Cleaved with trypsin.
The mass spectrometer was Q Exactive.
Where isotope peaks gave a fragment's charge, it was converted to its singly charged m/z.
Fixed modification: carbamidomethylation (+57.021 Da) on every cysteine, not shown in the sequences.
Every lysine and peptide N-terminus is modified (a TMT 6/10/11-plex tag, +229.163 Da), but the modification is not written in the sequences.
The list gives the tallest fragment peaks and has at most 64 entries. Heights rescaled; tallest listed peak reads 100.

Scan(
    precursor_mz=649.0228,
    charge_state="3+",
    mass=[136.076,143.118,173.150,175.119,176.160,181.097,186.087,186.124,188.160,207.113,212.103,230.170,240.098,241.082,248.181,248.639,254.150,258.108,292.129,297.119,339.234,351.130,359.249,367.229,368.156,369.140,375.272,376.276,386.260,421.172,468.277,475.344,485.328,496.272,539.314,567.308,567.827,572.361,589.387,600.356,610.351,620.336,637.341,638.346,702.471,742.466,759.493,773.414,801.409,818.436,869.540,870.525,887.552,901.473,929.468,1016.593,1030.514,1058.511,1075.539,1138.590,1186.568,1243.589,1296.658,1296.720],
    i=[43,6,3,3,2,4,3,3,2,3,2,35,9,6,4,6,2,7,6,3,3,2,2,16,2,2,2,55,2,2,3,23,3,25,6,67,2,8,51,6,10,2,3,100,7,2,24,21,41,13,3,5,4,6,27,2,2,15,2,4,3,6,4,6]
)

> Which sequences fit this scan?
HEAAYQEQGINVK
Match probability: 99%

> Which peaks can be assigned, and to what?
376.28: y1; 475.34: y2; 589.39: y3; 702.47: y4; 759.49: y5; 887.55: y6; 1016.59: y7; 367.23: b1; 496.27: b2; 248.64: b2²⁺; 567.31: b3; 638.35: b4; 801.41: b5; 929.47: b6; 1058.51: b7; 1186.57: b8; 1243.59: b9; 359.25: y1-NH3; 572.36: y3-NH3; 742.47: y5-NH3; 870.53: y6-NH3; 620.34: b4-H2O; 339.23: a1; 468.28: a2; 539.31: a3; 610.35: a4; 773.41: a5; 901.47: a6; 1030.51: a7; 186.09: int. QG; 240.10: int. QE-H2O; 258.11: int. QE; 292.13: int. YQ; 421.17: int. YQE; 136.08: imm. Y; 230.17: cleaved tag

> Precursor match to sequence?
That is an error of -0.3 ppm, since the calculated m/z is 649.0230.

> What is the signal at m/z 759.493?
The signal at m/z 759.493 is annotated y5: the last 5 residues (GINVK), charge 1+.

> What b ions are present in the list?
b1, b2, b3, b4, b5, b6, b7, b8 and b9.

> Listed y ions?
y1, y2, y3, y4, y5, y6 and y7.